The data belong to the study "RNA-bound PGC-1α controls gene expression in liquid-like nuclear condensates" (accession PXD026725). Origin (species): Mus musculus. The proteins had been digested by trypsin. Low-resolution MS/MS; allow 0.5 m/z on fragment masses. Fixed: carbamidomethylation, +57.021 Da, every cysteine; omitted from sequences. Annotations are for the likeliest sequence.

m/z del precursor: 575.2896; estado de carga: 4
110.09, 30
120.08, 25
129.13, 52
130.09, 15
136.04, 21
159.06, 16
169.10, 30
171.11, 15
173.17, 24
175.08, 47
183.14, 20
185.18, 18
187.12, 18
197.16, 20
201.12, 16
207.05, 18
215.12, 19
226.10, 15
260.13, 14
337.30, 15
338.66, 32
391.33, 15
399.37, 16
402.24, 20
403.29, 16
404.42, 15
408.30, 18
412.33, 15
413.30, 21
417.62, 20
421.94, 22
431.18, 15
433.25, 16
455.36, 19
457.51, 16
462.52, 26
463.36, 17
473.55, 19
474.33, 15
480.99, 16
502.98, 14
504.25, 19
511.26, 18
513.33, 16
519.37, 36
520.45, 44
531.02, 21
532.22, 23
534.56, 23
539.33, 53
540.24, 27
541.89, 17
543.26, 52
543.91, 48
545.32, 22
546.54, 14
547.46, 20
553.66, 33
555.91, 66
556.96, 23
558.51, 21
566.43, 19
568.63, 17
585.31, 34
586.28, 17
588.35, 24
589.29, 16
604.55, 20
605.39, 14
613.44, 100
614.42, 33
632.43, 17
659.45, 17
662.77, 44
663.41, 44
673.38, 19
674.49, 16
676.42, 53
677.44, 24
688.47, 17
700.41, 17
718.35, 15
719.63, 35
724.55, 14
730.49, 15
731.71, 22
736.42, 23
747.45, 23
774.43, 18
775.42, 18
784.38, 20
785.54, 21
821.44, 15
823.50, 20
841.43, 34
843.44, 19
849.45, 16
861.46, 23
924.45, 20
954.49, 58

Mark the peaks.
mz,ion
110.09,Imm-H
120.08,Imm-F
175.08,y1
207.05,a2
391.33,b3
402.24,y3
519.37,b4
520.45,y8^2+
539.33,y4
555.91,y9^2+ or y15-H2O^3+
613.44,y10^2+
662.77,y11^2+
673.38,b6
676.42,y5
677.44,y5 13C
719.63,y12^2+
774.43,b7
823.50,y6
843.44,b8-H2O
861.46,b8
924.45,y7
954.49,y17^2+

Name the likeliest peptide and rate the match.
SFRQPGTSLVDADTFHHQVR
Estimated confidence: confident

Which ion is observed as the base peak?
m/z 613.44 = y10^2+; the last 10 residues (DADTFHHQVR), charge 2+.

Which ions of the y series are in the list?
y1, y3, y4, y5, y6, y7, y8, y10, y11, y12 and y17.

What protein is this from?
Emerin (Emd, O08579), residues 117 to 136.

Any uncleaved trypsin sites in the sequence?
Yes, 1: after R3.